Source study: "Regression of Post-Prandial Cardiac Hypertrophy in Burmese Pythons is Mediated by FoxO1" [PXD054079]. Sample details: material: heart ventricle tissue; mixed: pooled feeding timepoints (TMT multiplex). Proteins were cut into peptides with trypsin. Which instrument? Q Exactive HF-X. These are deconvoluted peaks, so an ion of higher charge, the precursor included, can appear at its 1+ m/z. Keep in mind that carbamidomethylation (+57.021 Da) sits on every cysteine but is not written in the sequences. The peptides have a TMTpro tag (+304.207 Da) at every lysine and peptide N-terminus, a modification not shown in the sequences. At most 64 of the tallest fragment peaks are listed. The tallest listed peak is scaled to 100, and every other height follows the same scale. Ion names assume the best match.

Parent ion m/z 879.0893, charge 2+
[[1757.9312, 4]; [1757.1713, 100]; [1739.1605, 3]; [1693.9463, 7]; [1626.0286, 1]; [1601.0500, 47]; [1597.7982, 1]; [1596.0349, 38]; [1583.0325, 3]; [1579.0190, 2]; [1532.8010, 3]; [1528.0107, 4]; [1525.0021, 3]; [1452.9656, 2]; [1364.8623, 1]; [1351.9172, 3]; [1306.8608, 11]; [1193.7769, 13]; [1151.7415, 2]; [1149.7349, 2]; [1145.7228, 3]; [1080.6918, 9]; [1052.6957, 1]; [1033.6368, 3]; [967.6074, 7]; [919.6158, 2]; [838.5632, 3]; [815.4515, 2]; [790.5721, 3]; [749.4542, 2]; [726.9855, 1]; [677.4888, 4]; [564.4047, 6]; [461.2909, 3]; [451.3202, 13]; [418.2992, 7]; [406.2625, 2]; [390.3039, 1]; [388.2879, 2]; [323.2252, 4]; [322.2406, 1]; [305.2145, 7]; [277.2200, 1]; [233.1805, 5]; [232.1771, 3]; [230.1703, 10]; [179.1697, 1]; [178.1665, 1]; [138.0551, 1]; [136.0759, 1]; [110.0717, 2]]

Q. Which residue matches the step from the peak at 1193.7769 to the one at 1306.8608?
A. The gap amounts to 113.0839; the matching residue is leucine or isoleucine (L/I) at residue mass 113.0841.

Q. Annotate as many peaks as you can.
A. 305.21 whole tag; 406.26 b1; 451.32 y1; 564.40 y2; 677.49 y3; 790.57 y4; 838.56 b2; 919.62 y5; 967.61 b3; 1052.70 a4; 1080.69 b4; 1193.78 b5; 1306.86 b6; 1351.92 y6; 1757.17 prec

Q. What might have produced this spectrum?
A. TKEILLK
Conf.: confident

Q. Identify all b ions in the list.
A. b1, b2, b3, b4, b5 and b6.

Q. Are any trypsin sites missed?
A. Missed after K2; count 1.

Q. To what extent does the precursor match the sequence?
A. Theoretical m/z 879.0895; mass error -0.2 ppm.

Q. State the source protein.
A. NADH dehydrogenase [ubiquinone] flavoprotein 1, mitochondrial (NDUFV1, A0A9F2WE51), residues 68 to 74.